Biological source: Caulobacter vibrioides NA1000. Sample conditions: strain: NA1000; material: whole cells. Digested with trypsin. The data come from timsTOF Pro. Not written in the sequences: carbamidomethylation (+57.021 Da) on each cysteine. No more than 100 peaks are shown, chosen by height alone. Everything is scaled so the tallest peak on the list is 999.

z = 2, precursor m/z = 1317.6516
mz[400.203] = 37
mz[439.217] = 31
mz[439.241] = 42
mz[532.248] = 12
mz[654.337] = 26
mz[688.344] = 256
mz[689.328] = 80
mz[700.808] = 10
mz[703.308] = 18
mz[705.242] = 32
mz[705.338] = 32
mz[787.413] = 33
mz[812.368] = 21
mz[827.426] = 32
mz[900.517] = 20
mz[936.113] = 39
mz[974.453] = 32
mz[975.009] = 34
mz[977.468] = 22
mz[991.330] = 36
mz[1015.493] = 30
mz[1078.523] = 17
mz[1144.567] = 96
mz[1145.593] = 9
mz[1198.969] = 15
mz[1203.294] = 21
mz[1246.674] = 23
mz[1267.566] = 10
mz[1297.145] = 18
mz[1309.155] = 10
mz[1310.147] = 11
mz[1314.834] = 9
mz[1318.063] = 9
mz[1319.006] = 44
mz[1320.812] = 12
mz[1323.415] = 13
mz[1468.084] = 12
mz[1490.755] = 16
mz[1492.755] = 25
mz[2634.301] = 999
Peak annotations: 688.34 is y6, 787.41 is y7 +V, 827.43 is b7, 974.45 is b8 +M[Oxidation], 1144.57 is b10 +GI, 2634.30 is precursor
Interpretation: QIQSLEQM[Oxidation]GIPAGSYDLVPLDGMR (low)
Observed mass: 2633.289 Da